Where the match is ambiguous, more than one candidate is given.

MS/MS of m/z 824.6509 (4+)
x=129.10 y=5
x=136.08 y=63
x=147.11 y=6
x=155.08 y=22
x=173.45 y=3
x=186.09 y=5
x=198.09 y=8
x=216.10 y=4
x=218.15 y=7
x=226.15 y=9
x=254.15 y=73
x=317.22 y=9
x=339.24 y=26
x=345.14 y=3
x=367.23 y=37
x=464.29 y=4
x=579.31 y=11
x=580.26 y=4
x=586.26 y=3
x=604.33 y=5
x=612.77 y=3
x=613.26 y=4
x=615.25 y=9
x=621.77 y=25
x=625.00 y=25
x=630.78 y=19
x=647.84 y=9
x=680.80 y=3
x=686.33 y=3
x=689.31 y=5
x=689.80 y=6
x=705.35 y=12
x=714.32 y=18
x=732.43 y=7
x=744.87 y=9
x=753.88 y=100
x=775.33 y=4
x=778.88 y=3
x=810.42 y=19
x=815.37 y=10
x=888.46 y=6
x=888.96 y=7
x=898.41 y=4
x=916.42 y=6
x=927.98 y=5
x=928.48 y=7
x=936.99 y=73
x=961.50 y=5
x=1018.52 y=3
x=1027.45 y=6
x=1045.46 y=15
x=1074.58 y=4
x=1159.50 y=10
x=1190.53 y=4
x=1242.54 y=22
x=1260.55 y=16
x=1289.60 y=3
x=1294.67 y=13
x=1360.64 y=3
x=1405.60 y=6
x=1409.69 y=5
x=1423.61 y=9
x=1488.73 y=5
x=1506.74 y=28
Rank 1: ANYEHVTTENTYPGVLPN[+0.9840]GYLNDKATDVAK [99%]
PTMs: deamidation on N18 | Monoisotopic mass: 3294.5681 Da | Precursor error: +1.9 ppm | Intensity explained: 91% | Bonds covered: 21 of 29 | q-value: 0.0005 | Observed mass: 3294.574 Da
Fragment matches:
x=129.10 y=5 y1-H2O
x=136.08 y=63 Imm-Y
x=147.11 y=6 y1
x=155.08 y=22 internal PG
x=173.45 y=3 unknown
x=186.09 y=5 b2
x=198.09 y=8 internal NT-H2O
x=216.10 y=4 internal NT
x=218.15 y=7 y2
x=226.15 y=9 unknown
x=254.15 y=73 internal PGV
x=317.22 y=9 y3
x=339.24 y=26 unknown
x=345.14 y=3 internal TEN
x=367.23 y=37 internal PGVL
x=464.29 y=4 internal PGVLP
x=579.31 y=11 internal PGVLPN[+0.9840]
x=580.26 y=4 b10²⁺
x=586.26 y=3 unknown
x=604.33 y=5 y6
x=612.77 y=3 unknown
x=613.26 y=4 unknown
x=615.25 y=9 b5
x=621.77 y=25 b11-H2O²⁺
x=625.00 y=25 y18³⁺
x=630.78 y=19 b11²⁺
x=647.84 y=9 y12²⁺
x=680.80 y=3 unknown
x=686.33 y=3 a6
x=689.31 y=5 unknown
x=689.80 y=6 unknown
x=705.35 y=12 y13²⁺
x=714.32 y=18 b6
x=732.43 y=7 y7
x=744.87 y=9 y14-H2O²⁺
x=753.88 y=100 y14²⁺
x=775.33 y=4 unknown
x=778.88 y=3 unknown
x=810.42 y=19 y15²⁺
x=815.37 y=10 b7
x=888.46 y=6 y17²⁺
x=888.96 y=7 y17²⁺+i
x=898.41 y=4 b8-H2O
x=916.42 y=6 b8
x=927.98 y=5 y18-H2O²⁺
x=928.48 y=7 y18-NH3²⁺
x=936.99 y=73 y18²⁺
x=961.50 y=5 y9
x=1018.52 y=3 y19²⁺
x=1027.45 y=6 b9-H2O
x=1045.46 y=15 b9
x=1074.58 y=4 y10
x=1159.50 y=10 b10
x=1190.53 y=4 unknown
x=1242.54 y=22 b11-H2O
x=1260.55 y=16 b11
x=1289.60 y=3 unknown
x=1294.67 y=13 y12
x=1360.64 y=3 unknown
x=1405.60 y=6 b12-H2O
x=1409.69 y=5 y13
x=1423.61 y=9 b12
x=1488.73 y=5 y14-H2O
x=1506.74 y=28 y14

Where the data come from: The study covers Sulfurospirillum multivorans and Sulfurospirillum cavolei NBRC 109482. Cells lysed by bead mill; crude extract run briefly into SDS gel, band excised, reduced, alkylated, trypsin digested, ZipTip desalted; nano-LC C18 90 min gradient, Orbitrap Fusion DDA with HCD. Conditions of this sample: material: cells; extract: crude extract, short SDS gel cleanup. Digestion was done with trypsin. Instrument: Orbitrap Fusion (fragmentation by HCD).